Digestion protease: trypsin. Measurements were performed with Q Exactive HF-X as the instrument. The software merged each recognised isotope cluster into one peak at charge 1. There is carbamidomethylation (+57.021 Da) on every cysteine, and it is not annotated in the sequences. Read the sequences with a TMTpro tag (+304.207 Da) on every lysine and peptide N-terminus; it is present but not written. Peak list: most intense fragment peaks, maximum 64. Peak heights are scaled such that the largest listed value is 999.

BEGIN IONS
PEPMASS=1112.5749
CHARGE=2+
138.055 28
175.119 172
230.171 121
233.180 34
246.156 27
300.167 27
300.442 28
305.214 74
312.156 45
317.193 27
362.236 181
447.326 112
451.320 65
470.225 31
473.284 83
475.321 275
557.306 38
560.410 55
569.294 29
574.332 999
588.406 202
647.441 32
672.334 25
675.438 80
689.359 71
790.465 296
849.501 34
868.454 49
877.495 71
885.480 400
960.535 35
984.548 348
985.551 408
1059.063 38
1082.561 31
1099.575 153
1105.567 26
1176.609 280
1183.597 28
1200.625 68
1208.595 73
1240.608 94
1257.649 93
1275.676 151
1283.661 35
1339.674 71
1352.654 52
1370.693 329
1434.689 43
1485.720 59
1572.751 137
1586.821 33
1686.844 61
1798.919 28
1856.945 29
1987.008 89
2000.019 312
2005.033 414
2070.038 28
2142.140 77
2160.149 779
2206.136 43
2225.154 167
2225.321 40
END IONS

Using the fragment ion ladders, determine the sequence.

Given a precursor m/z of 1112.5749 and a charge of 2+, the neutral mass equals 2223.135 Da.

y-ion ladder, read starting at the C-terminus, from H2O plus a proton (19.018):
y1 175.119: +156.101 = R
y2 246.156: +71.037 = A
y3 317.193: +71.037 = A
y(n) 473.284: +156.091 = a gap that fits R, or G + V (order open)
y(n) 574.332: +101.048 = T
y(n) 689.359: +115.027 = D
y(n) 885.480: +196.121 = a gap that fits P + V (order open)
y(n) 984.548: +99.068 = V
y(n) 1099.575: +115.027 = D
y(n) 1200.625: +101.050 = T
y(n) 1434.689: +234.064 = a gap that fits M(+15.99) + S (order open)
Subtracting the last y ion from MH+: 789.45 = an unassigned stretch

For the b series, read from the N-terminus and start from a proton (1.007):
b1 362.236: +361.229 = G with the terminal +304.21
b2 475.321: +113.085 = L/I
b3 588.406: +113.085 = L/I
b4 675.438: +87.032 = S
b5 790.465: +115.027 = D
b6 877.495: +87.030 = S
b(n) 1240.608: +363.113 = an unassigned stretch
b(n) 1339.674: +99.066 = V

Given the precursor mass, the b ion at 877.495 and the y ion at 1200.625 break bonds that are 147.03 apart: M(+15.99)

From these steps alone: GLLSDSM[+15.9949]TDV[196.121]DT[156.091]AAR. Each L may be isoleucine.

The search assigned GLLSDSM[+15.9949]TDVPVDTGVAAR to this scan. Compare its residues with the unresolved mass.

The gap of 196.121 is PV, calculated 196.121.
The gap of 156.091 is GV, calculated 156.090.
Peptide mass: 2223.138 Da (calculated).

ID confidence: 99%
Matched peaks: 175.12 = y1 | 246.16 = y2 | 317.19 = y3 | 473.28 = y5 | 574.33 = y6 | 689.36 = y7 | 885.48 = y9 | 984.55 = y10 | 1099.58 = y11 | 1200.63 = y12 | 1434.69 = y14 | 362.24 = b1 | 475.32 = b2 | 588.41 = b3 | 675.44 = b4 | 790.47 = b5 | 877.50 = b6 | 1240.61 = b9 | 1339.67 = b10 | 300.17 = y3-17 | 557.31 = y6-17 | 672.33 = y7-17 | 868.45 = y9-17 | 1183.60 = y12-17 | 1283.66 = y13-64 | 1370.69 = y14-64 | 1485.72 = y15-64 | 1572.75 = y16-64 | 1798.92 = y18-64 | 960.54 = b7-64 | 1176.61 = b9-64 | 1275.68 = b10-64 | 1586.82 = b13-64 | 447.33 = a2 | 560.41 = a3 | 647.44 = a4 | 849.50 = a6 | 312.16 = internal-DVP | 470.23 = internal-PVDTG | 569.29 = internal-PVDTGV | 305.21 = intact tag | 985.55 = y10 13C